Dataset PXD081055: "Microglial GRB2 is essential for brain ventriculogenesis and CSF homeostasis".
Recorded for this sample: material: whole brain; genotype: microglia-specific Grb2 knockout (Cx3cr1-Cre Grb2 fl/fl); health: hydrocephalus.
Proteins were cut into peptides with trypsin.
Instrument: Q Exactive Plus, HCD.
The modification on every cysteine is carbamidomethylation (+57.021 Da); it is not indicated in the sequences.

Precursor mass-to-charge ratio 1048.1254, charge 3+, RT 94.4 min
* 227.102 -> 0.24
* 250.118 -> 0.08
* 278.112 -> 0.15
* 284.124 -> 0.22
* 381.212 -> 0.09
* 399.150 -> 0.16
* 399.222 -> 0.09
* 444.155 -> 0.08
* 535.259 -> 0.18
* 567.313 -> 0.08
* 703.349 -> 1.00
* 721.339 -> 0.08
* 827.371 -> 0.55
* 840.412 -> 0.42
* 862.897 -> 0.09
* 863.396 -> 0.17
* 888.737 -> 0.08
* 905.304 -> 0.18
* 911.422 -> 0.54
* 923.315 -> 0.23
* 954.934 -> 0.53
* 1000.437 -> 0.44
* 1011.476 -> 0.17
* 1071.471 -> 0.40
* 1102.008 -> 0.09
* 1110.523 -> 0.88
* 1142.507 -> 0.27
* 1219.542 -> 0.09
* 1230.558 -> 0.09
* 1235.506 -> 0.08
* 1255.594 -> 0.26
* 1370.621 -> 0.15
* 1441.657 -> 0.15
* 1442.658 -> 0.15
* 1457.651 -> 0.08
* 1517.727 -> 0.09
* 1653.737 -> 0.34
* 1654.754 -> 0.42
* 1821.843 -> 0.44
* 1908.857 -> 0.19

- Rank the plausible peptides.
  GYDSGPEGCPTISPAPDADLAACHPASWSR
How sure: near certain, 99%

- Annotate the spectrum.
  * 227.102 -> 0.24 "int PE"
* 250.118 -> 0.08 "?"
* 278.112 -> 0.15 "?"
* 284.124 -> 0.22 "int GPE"
* 381.212 -> 0.09 "?"
* 399.150 -> 0.16 "int PDAD"
* 399.222 -> 0.09 "int PTIS"
* 444.155 -> 0.08 "int PEGC"
* 535.259 -> 0.18 "y4"
* 567.313 -> 0.08 "int PTISPA"
* 703.349 -> 1.00 "y6"
* 721.339 -> 0.08 "y13^2"
* 827.371 -> 0.55 "y15^2"
* 840.412 -> 0.42 "y7"
* 862.897 -> 0.09 "y16^2"
* 863.396 -> 0.17 "y16^2+i"
* 888.737 -> 0.08 "?"
* 905.304 -> 0.18 "b9-18"
* 911.422 -> 0.54 "y17^2"
* 923.315 -> 0.23 "b9"
* 954.934 -> 0.53 "y18^2"
* 1000.437 -> 0.44 "y8"
* 1011.476 -> 0.17 "y19^2"
* 1071.471 -> 0.40 "y9"
* 1102.008 -> 0.09 "y21-17^2"
* 1110.523 -> 0.88 "y21^2"
* 1142.507 -> 0.27 "y10"
* 1219.542 -> 0.09 "?"
* 1230.558 -> 0.09 "?"
* 1235.506 -> 0.08 "?"
* 1255.594 -> 0.26 "y11"
* 1370.621 -> 0.15 "y12"
* 1441.657 -> 0.15 "y13"
* 1442.658 -> 0.15 "y13+i"
* 1457.651 -> 0.08 "?"
* 1517.727 -> 0.09 "?"
* 1653.737 -> 0.34 "y15"
* 1654.754 -> 0.42 "?"
* 1821.843 -> 0.44 "y17"
* 1908.857 -> 0.19 "y18"